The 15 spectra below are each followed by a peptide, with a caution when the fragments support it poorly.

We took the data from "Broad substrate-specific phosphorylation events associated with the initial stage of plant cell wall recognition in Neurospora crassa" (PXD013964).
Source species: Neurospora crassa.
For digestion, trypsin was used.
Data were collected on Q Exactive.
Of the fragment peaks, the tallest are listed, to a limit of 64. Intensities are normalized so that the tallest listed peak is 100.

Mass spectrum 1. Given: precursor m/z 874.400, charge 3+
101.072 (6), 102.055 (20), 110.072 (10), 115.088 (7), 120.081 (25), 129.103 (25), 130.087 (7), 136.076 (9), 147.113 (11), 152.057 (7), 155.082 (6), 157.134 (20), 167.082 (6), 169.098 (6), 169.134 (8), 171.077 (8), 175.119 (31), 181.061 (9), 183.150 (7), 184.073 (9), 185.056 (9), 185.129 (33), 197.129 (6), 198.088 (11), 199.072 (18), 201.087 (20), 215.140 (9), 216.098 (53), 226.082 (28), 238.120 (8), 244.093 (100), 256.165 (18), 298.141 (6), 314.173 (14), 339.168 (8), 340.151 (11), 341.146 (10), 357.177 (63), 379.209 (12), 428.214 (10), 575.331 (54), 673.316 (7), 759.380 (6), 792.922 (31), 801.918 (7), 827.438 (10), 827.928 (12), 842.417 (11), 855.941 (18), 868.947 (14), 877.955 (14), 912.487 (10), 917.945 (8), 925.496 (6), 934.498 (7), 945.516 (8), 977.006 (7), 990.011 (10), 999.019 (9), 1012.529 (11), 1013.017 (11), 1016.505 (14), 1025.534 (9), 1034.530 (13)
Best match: NELAELTS(+79.97)PTLTRPGSMS(+79.97)PVGFR selected as M+1 [low] / NELAELTS(+79.97)PTLTRPGS(+79.97)MSPVGFR selected as M+1 [very low] / NELAELT(+79.97)SPTLTRPGSMS(+79.97)PVGFR selected as M+1 [very low]
Marked peaks (best match): 175.119 y1, 379.209 y3, 575.331 y5, 244.093 b2, 357.177 b3, 428.214 b4, 1016.505 y10-H3PO4, 792.922 y15-H3PO4++, 226.082 b2-H2O, 339.168 b3-H2O, 340.151 b3-NH3, 216.098 a2, 155.082 internal PG, 157.134 internal LA-CO, 169.134 internal PV-CO, 185.129 internal LA, 197.129 internal PV, 201.087 internal AE, 215.140 internal LT, 314.173 internal ELA, 102.055 immonium E, 120.081 immonium F

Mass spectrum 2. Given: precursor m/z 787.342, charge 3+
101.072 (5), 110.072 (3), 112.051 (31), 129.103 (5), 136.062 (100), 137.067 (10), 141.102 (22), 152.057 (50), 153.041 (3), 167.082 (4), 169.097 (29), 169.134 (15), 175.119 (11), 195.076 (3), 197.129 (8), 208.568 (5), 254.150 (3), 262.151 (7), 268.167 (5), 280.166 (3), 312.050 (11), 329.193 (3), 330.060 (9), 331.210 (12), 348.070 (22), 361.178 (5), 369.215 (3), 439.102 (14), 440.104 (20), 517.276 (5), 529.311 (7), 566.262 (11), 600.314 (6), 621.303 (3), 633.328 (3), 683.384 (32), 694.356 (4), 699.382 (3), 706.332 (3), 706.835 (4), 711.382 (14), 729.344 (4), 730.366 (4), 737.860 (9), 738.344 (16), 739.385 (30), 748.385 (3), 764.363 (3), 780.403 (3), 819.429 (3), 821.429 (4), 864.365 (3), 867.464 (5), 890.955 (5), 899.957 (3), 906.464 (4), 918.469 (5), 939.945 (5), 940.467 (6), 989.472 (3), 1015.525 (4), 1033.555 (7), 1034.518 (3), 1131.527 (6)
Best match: APVTATRTS(+79.97)PS(+79.97)PPSS(+79.97)PGPAVSR [low] / APVTATRT(+79.97)SPS(+79.97)PPSS(+79.97)PGPAVSR [very low] / APVTAT(+79.97)RTSPS(+79.97)PPSS(+79.97)PGPAVSR [very low]
Marked peaks (best match): 175.119 y1, 262.151 y2, 529.311 y5, 683.384 y7, 1131.527 y11, 566.262 y11++, 169.097 b2, 268.167 b3, 369.215 b4, 1033.555 y11-H3PO4, 517.276 y11-H3PO4++, 867.464 b9-H3PO4, 706.835 b14-H3PO4++, 141.102 a2, 329.193 internal ATR

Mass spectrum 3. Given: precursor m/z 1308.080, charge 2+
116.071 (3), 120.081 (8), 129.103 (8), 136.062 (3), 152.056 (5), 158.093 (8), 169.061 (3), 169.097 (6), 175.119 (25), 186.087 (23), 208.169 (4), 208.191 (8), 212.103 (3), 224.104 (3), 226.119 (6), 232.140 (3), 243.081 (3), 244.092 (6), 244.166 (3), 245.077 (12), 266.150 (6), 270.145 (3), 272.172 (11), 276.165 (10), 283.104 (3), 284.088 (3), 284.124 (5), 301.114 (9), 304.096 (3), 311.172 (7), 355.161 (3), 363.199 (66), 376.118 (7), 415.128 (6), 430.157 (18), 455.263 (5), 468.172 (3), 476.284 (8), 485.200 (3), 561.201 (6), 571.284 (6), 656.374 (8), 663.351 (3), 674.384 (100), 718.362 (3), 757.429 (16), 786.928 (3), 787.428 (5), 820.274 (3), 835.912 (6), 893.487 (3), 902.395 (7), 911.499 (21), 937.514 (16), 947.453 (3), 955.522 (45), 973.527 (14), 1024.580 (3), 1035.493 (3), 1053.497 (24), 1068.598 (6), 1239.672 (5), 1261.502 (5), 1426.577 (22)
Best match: NADEMGDSVSDLSQLPTT(+79.97)PTISTR [fairly high]
Molecular formula: C103H172N29O46PS
Order not shown by the fragments: N1-A2, G6-S8, V9-L15, P16-T18, P19-T20
Marked peaks: 175.119 y1, 276.165 y2, 363.199 y3, 476.284 y4, 674.384 y6, 1053.497 y9, 186.087 b2, 301.114 b3, 430.157 b4, 561.201 b5, 820.274 b8, 656.374 y6-H2O, 955.522 y9-H3PO4, 1035.493 y9-H2O, 1068.598 y10-H3PO4, 169.061 b2-NH3, 283.104 b3-H2O, 284.088 b3-NH3, 158.093 a2, 245.077 internal DE, 304.096 internal MGD, 376.118 internal DEM

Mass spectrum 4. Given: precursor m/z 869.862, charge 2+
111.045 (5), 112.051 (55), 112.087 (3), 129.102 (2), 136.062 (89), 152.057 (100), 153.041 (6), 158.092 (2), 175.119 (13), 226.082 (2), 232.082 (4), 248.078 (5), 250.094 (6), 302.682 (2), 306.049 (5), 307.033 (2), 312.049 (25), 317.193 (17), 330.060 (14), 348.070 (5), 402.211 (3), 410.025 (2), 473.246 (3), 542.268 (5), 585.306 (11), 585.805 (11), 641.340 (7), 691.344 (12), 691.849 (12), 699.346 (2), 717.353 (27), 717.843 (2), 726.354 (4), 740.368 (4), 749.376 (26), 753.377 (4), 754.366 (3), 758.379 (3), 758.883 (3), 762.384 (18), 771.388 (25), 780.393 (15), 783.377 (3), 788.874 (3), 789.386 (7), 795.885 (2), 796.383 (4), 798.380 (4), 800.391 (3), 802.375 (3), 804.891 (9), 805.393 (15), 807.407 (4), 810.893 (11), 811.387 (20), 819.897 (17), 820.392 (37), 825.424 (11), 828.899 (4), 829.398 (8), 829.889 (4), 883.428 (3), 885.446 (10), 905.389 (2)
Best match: SASRAS(+79.97)VTT(+79.97)PTSDAAR selected as M+1 [medium] / SASRASVT(+79.97)T(+79.97)PTSDAAR selected as M+1 [very low] / SASRAS(+79.97)VT(+79.97)TPTSDAAR selected as M+1 [very low]
Marked peaks (best match): 175.119 y1, 317.193 y3, 717.353 y7, 402.211 b4, 473.246 b5, 158.092 y1-NH3, 699.346 y7-H2O, 800.391 y8-H3PO4, 542.268 b6-H3PO4, 641.340 b7-H3PO4, 112.087 immonium R-NH3

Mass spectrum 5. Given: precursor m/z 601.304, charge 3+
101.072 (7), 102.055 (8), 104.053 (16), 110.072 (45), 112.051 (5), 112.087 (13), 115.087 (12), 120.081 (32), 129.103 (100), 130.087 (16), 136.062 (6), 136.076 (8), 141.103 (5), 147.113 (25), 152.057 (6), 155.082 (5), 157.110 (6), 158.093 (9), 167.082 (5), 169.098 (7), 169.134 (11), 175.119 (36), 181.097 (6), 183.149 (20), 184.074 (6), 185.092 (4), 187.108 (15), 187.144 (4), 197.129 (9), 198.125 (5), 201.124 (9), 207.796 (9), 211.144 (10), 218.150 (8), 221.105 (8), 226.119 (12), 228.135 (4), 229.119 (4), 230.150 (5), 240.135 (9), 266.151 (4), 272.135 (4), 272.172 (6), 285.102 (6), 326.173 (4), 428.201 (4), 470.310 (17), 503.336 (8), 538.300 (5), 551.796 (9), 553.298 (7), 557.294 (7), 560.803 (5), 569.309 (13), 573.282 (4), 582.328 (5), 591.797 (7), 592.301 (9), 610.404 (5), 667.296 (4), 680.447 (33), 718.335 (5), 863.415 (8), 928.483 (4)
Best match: KS(+79.97)SSIVQKPVEEFDK selected as M+1 [very low] / KSS(+79.97)SIVQKPVEEFDK selected as M+1 [very low] / KSSS(+79.97)IVQKPVEEFDK selected as M+1 [very low] / TY(+79.97)LAGIVQDGYRLPR [very low]
Marked peaks (best match): 147.113 y1, 667.296 y5, 863.415 y7, 129.103 y1-H2O, 130.087 y1-NH3, 198.125 b2-H3PO4, 101.072 immonium Q, 102.055 immonium E, 120.081 immonium F

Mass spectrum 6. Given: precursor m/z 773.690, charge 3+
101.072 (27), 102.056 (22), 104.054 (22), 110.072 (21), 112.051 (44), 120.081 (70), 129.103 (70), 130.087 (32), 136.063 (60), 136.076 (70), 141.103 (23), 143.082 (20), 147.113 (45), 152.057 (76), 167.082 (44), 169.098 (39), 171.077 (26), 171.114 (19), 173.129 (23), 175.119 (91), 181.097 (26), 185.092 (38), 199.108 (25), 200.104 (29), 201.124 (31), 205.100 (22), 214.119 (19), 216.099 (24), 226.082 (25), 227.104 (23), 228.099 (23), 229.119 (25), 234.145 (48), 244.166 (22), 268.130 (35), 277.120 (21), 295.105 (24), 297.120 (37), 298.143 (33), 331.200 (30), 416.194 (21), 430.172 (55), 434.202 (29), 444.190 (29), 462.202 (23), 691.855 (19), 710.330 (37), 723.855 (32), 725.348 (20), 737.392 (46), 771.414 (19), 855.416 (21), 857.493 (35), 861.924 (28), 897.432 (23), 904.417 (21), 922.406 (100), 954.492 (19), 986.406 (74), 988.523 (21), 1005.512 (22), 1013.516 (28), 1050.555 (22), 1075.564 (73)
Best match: QNSY(+79.97)GNTPSTISMTARPTPSK selected as M+1 [low] / QNS(+79.97)YGNTPSTISMTARPTPSK selected as M+1 [very low] / QNSYGNT(+79.97)PSTISMTARPTPSK selected as M+1 [very low]
Marked peaks (best match): 147.113 y1, 234.145 y2, 331.200 y3, 857.493 y8, 988.523 y9, 1075.564 y10, 737.392 y14++, 129.103 y1-H2O, 130.087 y1-NH3, 226.082 b2-NH3, 101.072 a1, 104.054 immonium M, 136.076 immonium Y

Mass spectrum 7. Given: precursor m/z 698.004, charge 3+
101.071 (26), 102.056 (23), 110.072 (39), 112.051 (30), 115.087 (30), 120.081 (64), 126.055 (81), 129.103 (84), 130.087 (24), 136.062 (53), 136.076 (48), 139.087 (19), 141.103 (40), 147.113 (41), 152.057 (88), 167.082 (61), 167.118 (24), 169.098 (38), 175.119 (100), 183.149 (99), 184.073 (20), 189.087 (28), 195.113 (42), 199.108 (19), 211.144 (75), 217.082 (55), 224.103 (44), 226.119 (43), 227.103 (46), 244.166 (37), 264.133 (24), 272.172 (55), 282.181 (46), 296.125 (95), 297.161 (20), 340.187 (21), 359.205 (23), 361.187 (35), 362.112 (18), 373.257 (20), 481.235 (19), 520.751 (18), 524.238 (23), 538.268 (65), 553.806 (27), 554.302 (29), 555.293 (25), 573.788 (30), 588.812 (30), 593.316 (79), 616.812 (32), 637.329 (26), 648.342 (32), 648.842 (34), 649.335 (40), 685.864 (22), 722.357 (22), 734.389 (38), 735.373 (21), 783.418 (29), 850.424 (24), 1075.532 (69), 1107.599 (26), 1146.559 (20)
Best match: LDS(+79.97)PEIPIAPQQEPHSPR selected as M+1 [high]
Molecular formula: C88H140N25O32P
Order not shown by the fragments: L1-I8, P10-Q11, P14-H15
Marked peaks: 175.119 y1, 272.172 y2, 359.205 y3, 593.316 y5, 297.161 y5++, 722.357 y6, 850.424 y7, 1075.532 y9, 538.268 y9++, 1146.559 y10, 573.788 y10++, 481.235 y8-NH3++, 524.238 b5-H3PO4, 637.329 b6-H3PO4, 282.181 internal PIA, 340.187 internal PEI, 101.071 immonium Q, 102.056 immonium E, 110.072 immonium H

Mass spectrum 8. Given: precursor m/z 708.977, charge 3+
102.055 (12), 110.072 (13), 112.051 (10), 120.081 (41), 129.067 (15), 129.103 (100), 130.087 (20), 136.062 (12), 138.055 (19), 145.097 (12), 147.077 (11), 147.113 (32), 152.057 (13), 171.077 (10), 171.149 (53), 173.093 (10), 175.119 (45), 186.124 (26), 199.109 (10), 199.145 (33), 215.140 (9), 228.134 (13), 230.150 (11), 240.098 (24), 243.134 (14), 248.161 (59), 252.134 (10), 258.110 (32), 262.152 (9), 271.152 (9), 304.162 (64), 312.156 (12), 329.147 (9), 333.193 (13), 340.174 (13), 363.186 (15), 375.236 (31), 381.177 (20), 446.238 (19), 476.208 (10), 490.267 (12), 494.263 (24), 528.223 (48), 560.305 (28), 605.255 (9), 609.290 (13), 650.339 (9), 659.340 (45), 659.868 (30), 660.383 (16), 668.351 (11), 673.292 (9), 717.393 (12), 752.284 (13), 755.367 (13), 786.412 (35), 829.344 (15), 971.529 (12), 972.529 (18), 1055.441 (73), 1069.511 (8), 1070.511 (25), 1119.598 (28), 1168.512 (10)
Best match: S(+79.97)STASSLELIPESHEGDER selected as M+1 [very low] / SSTAS(+79.97)SLELIPESHEGDER selected as M+1 [very low] / SS(+79.97)TASSLELIPESHEGDER selected as M+1 [very low] / SSTASS(+79.97)LELIPESHEGDER selected as M+1 [very low]
Marked peaks (best match): 175.119 y1, 304.162 y2, 476.208 y4, 605.255 y5, 829.344 y7, 1055.441 y9, 528.223 y9++, 258.110 b3-H3PO4, 329.147 b4-H3PO4, 102.055 immonium E, 110.072 immonium H

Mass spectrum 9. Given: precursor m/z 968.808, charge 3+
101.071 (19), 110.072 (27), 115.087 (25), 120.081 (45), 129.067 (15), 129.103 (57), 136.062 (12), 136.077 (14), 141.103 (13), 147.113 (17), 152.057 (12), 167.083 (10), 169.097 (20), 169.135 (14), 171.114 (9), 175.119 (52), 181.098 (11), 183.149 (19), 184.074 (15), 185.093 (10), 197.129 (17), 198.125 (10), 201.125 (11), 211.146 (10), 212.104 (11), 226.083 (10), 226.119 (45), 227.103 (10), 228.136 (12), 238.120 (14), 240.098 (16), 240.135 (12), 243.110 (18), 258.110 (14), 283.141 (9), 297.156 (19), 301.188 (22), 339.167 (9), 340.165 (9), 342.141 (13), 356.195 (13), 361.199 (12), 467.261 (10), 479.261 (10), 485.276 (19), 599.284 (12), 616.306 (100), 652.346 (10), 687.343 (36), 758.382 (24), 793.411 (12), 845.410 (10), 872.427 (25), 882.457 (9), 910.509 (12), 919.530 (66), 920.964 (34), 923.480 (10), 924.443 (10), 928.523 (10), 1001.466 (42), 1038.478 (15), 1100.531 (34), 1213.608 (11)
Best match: KTATT(+79.97)PMLNPQALNQLVENAAPSQER selected as M+2 [low] / KTAT(+79.97)TPMLNPQALNQLVENAAPSQER selected as M+2 [very low]
Marked peaks (best match): 175.119 y1, 616.306 y5, 687.343 y6, 758.382 y7, 872.427 y8, 1001.466 y9, 1100.531 y10, 1213.608 y11, 301.188 b3, 924.443 b8, 1038.478 b9, 845.410 b15++, 599.284 y5-NH3, 485.276 b5-H3PO4, 240.135 internal AAP, 297.156 internal PQA, 340.165 internal NPQ, 356.195 internal LNQ, 652.346 internal PQALNQ, 101.071 immonium Q

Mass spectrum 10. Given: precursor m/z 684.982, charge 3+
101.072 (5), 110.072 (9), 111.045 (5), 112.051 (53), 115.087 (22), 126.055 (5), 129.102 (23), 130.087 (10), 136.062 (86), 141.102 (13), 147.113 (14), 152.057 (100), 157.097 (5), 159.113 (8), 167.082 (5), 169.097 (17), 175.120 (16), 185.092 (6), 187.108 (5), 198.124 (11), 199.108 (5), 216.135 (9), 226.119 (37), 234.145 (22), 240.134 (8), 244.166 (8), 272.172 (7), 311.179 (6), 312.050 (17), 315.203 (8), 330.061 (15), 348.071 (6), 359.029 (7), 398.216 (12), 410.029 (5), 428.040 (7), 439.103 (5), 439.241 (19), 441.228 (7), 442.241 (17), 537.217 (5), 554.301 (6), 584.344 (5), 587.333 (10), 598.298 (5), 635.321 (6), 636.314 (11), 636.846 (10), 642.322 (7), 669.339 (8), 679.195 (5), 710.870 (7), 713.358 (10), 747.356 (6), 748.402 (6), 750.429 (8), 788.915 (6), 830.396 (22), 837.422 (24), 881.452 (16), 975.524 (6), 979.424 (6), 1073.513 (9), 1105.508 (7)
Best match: ART(+79.97)QPLTPQPAAAEPT(+79.97)SR selected as M+1 [low] / ART(+79.97)QPLTPQPAAAEPTS(+79.97)R selected as M+1 [low]
Marked peaks (best match): 175.120 y1, 979.424 y9, 537.217 b4, 747.356 b6, 1073.513 b9, 442.241 y4-H3PO4, 642.322 y6-H3PO4, 713.358 y7-H3PO4, 881.452 y9-H3PO4, 441.228 y9-H3PO4++, 311.179 b3-H3PO4, 439.241 b4-H3PO4, 750.429 b7-H3PO4, 830.396 b7-H2O, 101.072 immonium Q

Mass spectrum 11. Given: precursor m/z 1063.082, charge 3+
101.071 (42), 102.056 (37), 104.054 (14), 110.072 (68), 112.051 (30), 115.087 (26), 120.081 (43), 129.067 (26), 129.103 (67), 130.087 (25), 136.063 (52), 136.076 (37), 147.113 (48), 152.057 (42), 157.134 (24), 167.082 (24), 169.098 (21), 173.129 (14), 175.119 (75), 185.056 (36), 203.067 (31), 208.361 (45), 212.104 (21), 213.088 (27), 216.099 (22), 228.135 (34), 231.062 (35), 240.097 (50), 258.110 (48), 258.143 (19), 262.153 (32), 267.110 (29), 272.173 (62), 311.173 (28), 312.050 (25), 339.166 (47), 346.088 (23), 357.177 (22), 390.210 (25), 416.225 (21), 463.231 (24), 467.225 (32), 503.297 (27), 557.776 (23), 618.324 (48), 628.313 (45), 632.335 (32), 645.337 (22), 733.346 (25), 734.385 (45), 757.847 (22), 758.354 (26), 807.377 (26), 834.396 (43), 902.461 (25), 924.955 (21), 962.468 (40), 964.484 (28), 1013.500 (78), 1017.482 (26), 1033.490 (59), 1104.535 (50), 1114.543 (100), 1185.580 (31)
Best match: DDDDSES(+79.97)ADEVPVHES(+79.97)LAPDAAQNEIEK selected as M+2 [very low] / DDDDS(+79.97)ESADEVPVHES(+79.97)LAPDAAQNEIEK selected as M+2 [very low] / DDDDS(+79.97)ES(+79.97)ADEVPVHESLAPDAAQNEIEK selected as M+2 [very low]
Marked peaks (best match): 147.113 y1, 632.335 y5, 902.461 y8, 1017.482 y9, 1114.543 y10, 557.776 y10++, 1185.580 y11, 733.346 y13++, 231.062 b2, 346.088 b3, 129.103 y1-H2O, 130.087 y1-NH3, 258.143 y2-H2O, 203.067 a2, 258.110 internal DAA, 339.166 internal NEI-H2O, 357.177 internal NEI, 463.231 internal PVHE, 101.071 immonium Q, 102.056 immonium E, 110.072 immonium H

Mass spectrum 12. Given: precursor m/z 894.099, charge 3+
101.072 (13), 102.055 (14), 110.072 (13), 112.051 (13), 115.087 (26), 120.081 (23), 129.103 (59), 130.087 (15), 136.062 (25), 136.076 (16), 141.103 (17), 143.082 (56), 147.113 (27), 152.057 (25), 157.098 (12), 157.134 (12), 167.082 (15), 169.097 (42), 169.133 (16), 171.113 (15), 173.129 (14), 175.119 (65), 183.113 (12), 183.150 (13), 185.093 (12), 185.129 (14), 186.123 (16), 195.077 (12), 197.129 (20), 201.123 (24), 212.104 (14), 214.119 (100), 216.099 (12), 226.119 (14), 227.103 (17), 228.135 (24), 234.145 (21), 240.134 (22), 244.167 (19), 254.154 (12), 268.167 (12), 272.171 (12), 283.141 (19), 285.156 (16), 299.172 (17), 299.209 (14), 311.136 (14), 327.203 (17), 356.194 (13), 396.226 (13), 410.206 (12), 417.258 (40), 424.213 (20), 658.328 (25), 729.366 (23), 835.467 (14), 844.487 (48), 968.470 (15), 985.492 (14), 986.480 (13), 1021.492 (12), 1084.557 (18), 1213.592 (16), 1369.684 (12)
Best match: AAALNVASESLGQGVEVQQAGS(+79.97)DGGKR selected as M+1 [fairly high]
Molecular formula: C106H180N35O44P
Order not shown by the fragments: N5-G12, Q13-D23, G24-K26
Marked peaks: 175.119 y1, 417.258 y4, 143.082 b2, 214.119 b3, 327.203 b4, 1084.557 b12, 658.328 y7-H3PO4, 729.366 y8-H3PO4, 1213.592 y12-H3PO4, 1369.684 y14-H3PO4, 1021.492 y21-H3PO4++, 115.087 a2, 186.123 a3, 299.209 a4, 285.156 internal NVA, 299.172 internal ALN, 356.194 internal VQQ, 101.072 immonium Q, 102.055 immonium E

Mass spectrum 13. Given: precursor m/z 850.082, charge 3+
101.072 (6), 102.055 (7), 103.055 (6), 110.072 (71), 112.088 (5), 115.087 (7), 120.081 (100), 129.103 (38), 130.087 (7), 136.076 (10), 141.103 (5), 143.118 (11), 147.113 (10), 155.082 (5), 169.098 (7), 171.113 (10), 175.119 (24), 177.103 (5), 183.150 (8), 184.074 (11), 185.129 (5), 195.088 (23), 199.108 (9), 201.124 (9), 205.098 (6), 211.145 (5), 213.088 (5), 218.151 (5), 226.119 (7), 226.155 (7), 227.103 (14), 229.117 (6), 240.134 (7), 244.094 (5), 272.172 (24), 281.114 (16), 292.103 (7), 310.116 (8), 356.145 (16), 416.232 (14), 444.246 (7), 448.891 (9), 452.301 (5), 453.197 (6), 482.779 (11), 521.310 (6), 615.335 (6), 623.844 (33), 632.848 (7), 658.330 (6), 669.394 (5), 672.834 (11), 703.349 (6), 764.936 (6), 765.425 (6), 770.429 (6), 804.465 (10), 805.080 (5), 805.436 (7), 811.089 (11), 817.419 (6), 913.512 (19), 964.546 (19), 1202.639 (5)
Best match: HGDGSTS(+79.97)PSIAVRPSVDTTTAALAR selected as M+1 [low] / HGDGS(+79.97)TSPSIAVRPSVDTTTAALAR selected as M+1 [very low] / HGDGST(+79.97)SPSIAVRPSVDTTTAALAR selected as M+1 [very low]
Marked peaks (best match): 175.119 y1, 804.465 y8, 1202.639 y12, 764.936 y15++, 913.512 y18++, 195.088 b2, 310.116 b3, 184.074 b4++, 292.103 b3-H2O, 672.834 b14-H3PO4++, 110.072 immonium H, 112.088 immonium R-NH3

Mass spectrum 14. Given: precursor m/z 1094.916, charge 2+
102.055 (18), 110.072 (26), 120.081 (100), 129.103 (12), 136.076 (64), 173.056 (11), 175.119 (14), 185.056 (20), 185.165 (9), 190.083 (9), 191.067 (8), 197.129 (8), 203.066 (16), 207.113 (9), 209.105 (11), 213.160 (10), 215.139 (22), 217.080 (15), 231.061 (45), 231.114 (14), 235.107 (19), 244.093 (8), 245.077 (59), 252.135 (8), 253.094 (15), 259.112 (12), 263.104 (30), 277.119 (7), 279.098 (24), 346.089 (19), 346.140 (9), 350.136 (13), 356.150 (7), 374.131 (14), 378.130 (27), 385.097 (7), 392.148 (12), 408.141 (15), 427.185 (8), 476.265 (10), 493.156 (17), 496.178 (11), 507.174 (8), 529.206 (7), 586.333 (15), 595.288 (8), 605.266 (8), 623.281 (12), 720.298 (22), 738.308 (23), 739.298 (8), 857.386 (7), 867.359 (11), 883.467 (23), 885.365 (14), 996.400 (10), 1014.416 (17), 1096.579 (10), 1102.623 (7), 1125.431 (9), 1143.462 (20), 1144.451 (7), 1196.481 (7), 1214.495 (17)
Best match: EINEHDFEEAYDEFDDDG [fairly high]
Molecular formula: C93H121N21O41
Order not shown by the fragments: E1-H5, F7-E8, Y11-D16, D17-G18
Marked peaks: 191.067 y2, 623.281 b5, 738.308 b6, 1014.416 b8, 1143.462 b9, 1214.495 b10, 173.056 y2-H2O, 605.266 b5-H2O, 720.298 b6-H2O, 867.359 b7-H2O, 996.400 b8-H2O, 1196.481 b10-H2O, 102.055 a1, 215.139 a2, 595.288 a5, 346.089 internal DDD, 350.136 internal AYD, 378.130 internal FDD, 392.148 internal DFE, 408.141 internal YDE, 493.156 internal FDDD, 496.178 internal NEHD, 507.174 internal DEFD, 529.206 internal EHDF, 110.072 immonium H, 120.081 immonium F, 136.076 immonium Y

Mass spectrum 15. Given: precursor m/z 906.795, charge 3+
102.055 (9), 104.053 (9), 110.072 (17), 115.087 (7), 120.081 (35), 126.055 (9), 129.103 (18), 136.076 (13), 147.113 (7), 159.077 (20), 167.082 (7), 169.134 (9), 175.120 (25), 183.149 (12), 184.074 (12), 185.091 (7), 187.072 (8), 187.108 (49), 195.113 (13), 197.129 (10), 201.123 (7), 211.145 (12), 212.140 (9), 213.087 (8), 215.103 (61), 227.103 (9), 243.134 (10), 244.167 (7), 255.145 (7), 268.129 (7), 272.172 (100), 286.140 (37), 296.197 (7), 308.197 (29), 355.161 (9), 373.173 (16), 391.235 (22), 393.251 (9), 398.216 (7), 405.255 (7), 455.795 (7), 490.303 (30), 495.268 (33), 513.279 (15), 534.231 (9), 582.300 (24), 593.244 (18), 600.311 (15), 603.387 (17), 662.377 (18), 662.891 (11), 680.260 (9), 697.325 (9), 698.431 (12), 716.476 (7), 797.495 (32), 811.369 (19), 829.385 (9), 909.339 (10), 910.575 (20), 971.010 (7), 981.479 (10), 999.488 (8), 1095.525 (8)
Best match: DVASPPLPPPVVILENGINDSPGS(+79.97)PR selected as M+1 [fairly high]
Molecular formula: C117H190N31O41P
Order not shown by the fragments: D1-V2, P5-I18, N19-S21, P22-S24
Marked peaks: 175.120 y1, 272.172 y2, 593.244 y5, 909.339 y8, 215.103 b2, 286.140 b3, 373.173 b4, 255.145 y2-NH3, 398.216 y4-H3PO4, 495.268 y5-H3PO4, 582.300 y6-H3PO4, 697.325 y7-H3PO4, 811.369 y8-H3PO4, 981.479 y10-H3PO4, 1095.525 y11-H3PO4, 268.129 b3-H2O, 355.161 b4-H2O, 187.108 a2, 159.077 internal AS, 167.082 internal SP-H2O, 169.134 internal PV-CO, 183.149 internal PL-CO, 185.091 internal SP, 195.113 internal PP, 197.129 internal PV, 211.145 internal PL, 243.134 internal LE, 296.197 internal PVV, 308.197 internal PPL, 391.235 internal PPPV, 393.251 internal PPVV, 490.303 internal PPPVV, 603.387 internal PPPVVI, 102.055 immonium E